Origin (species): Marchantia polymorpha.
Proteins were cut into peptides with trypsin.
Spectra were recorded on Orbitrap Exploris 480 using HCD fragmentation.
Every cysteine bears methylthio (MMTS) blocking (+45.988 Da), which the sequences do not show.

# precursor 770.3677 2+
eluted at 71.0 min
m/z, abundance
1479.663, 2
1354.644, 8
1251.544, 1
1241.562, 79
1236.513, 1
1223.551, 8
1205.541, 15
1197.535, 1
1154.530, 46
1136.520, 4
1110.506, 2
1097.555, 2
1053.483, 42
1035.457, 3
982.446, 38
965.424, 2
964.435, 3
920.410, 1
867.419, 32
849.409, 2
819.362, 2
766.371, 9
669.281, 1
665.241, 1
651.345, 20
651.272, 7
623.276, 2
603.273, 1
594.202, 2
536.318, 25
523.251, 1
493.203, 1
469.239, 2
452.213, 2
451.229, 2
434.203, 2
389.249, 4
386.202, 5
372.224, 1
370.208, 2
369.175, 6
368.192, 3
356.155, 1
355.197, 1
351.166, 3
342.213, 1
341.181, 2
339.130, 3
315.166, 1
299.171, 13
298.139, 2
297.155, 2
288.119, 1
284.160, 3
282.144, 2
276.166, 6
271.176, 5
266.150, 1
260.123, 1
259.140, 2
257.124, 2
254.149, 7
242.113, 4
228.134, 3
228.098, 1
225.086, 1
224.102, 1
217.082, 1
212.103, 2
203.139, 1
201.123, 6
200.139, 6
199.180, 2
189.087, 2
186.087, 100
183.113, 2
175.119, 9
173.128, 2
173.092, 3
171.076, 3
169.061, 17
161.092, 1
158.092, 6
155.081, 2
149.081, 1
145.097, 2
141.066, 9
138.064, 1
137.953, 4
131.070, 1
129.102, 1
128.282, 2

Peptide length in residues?
It contains 14 residues.

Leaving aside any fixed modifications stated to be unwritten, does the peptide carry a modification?
Nope.

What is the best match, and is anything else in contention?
{"ANISTADTDDFITR": 0.99}

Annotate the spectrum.
b2 at 186.09; y11 at 1241.56; y10 at 1154.53; y9 at 1053.48; y8 at 982.45; y7 at 867.42; y4 at 536.32; y5 at 651.35; b2-17 at 169.06; b3 at 299.17; y6 at 766.37; y1 at 175.12; y11-18 at 1223.55; y12 at 1354.64; b4-17 at 369.18; internal NI-28 at 200.14; internal IS at 201.12; a2 at 158.09; y2 at 276.17; a3 at 271.18; b4 at 386.20; y3 at 389.25; internal STA-18 at 242.11; y10-18 at 1136.52; internal NI at 228.13; b4-18 at 368.19; internal TA at 173.09; internal ST-18 at 171.08; y8-18 at 964.44; internal NIS-18 at 297.16; y8-17 at 965.42; b5-18 at 469.24; b3-17 at 282.14; internal IS-18 at 183.11; internal IS-28 at 173.13; y2-17 at 259.14; internal TA-28 at 145.10; internal TA-18 at 155.08; internal ST at 189.09; y7-18 at 849.41; internal TAD at 288.12; internal NIS at 315.17; y3-17 at 372.22; internal STA at 260.12; internal ST-28 at 161.09; internal DT at 217.08